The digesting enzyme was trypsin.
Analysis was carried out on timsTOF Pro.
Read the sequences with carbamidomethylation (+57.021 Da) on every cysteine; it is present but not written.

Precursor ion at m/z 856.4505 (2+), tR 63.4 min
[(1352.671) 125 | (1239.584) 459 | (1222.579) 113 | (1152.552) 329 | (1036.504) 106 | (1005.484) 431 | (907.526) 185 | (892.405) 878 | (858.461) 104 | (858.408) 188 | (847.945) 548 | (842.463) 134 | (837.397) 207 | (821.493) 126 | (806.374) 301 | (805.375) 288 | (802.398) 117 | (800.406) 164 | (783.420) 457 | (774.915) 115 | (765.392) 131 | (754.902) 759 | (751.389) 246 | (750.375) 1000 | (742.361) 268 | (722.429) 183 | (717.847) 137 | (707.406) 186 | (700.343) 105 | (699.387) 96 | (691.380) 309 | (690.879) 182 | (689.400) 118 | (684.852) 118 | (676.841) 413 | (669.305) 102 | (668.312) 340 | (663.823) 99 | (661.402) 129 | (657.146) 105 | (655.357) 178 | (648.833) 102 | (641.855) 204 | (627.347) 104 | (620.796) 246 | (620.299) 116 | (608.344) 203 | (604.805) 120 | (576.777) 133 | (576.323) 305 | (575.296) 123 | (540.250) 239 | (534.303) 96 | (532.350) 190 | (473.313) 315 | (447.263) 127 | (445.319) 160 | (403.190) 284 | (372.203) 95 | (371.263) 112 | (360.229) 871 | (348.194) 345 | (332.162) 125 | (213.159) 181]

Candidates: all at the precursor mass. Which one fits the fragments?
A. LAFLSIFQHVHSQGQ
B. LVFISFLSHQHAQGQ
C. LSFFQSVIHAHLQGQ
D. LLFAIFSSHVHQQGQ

The peptide is LVFISFLSHQHAQGQ (B). Counting the matched b and y ions gives 4 for A, 23 for B, 5 for C and 4 for D.

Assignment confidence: 0.99
Ions assigned: 213.16 (b2) | 332.16 (y3) | 348.19 (internal-FIS) | 360.23 (b3) | 403.19 (y4) | 445.32 (a4) | 447.26 (internal-VFIS) | 473.31 (b4) | 540.25 (y5) | 576.78 (y10++) | 620.30 (y11++) | 655.36 (b11++) | 668.31 (y6) | 676.84 (y12++) | 689.40 (b6-H2O) | 690.88 (b12++) | 707.41 (b6) | 750.38 (y13++) | 754.90 (b13++) | 774.92 (b14-NH3++) | 783.42 (b14++) | 805.38 (y7) | 847.95 (parent-NH3++) | 892.41 (y8) | 907.53 (b8) | 1005.48 (y9) | 1152.55 (y10) | 1222.58 (y11-NH3) | 1239.58 (y11) | 1352.67 (y12)